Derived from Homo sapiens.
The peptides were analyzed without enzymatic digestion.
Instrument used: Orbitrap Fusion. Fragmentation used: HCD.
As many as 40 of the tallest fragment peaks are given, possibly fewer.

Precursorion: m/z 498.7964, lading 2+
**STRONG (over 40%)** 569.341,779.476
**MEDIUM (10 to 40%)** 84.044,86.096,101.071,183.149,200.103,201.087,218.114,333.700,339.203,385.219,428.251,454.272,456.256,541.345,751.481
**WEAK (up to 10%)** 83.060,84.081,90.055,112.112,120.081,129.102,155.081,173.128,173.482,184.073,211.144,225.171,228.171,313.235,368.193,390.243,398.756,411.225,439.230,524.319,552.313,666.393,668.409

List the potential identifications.
RLDAIPIQA
How sure: almost certain, 99%

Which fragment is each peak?
84.044 -> immonium Q-17, 86.096 -> immonium L/I, 90.055 -> y1, 101.071 -> immonium Q, 183.149 -> int(IP-28), 200.103 -> y2-18, 201.087 -> y2-17, 211.144 -> int(IP), 218.114 -> y2, 333.700 -> b6^2, 339.203 -> int(PIQ), 368.193 -> b3-17, 385.219 -> b3, 390.243 -> b7^2, 411.225 -> y4-17, 428.251 -> y4, 439.230 -> b4-17, 454.272 -> b8^2, 456.256 -> b4, 541.345 -> a5, 552.313 -> b5-17, 569.341 -> b5, 666.393 -> b6, 751.481 -> a7, 779.476 -> b7

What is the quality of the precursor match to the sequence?
The expected m/z is 498.7955, making the error +1.9 ppm.

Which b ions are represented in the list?
b3, b4, b5, b6, b7 and b8.

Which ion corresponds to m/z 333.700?
For m/z 333.700, the assignment is b6^2: the first 6 residues (RLDAIP), charge 2+.